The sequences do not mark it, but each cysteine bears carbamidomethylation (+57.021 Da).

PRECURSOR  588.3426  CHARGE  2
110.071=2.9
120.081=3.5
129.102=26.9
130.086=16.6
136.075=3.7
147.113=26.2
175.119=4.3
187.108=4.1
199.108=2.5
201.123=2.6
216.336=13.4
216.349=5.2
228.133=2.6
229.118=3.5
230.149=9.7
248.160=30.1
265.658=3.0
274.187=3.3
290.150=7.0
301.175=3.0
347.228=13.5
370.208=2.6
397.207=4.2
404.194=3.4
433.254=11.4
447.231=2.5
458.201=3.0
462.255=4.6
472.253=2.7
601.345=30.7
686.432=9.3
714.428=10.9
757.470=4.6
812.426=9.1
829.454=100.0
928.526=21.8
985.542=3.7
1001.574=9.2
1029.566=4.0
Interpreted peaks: 147.113: y1 +K, 248.160: y2 +T, 347.228: y3 +V, 462.255: y4 +D, 433.254: b3 +RIY, 601.345: b5 +PA, 301.175: b5²⁺, 714.428: b6 +I, 829.454: b7 +D, 928.526: b8 +V, 1029.566: b9 +T, 129.102: y1-H2O, 130.086: y1-NH3, 230.149: y2-H2O, 812.426: b7-NH3, 686.432: a6, 1001.574: a9, 201.123: int. VT, 229.118: int. ID, 397.207: int. PAID, 136.075: Y immonium
Suggested sequence: RIYPAIDVTK
Match confidence: near certain
Modified residues: none
Bonds covered: 6 of 9
Stretches of unproven order: R1-Y3, P4-A5

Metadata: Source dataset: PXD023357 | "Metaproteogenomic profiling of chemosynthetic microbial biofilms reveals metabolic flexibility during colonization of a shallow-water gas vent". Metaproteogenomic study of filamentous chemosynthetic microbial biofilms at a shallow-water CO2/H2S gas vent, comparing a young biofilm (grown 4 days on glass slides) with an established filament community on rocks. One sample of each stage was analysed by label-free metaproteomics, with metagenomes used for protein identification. Digestion: trypsin.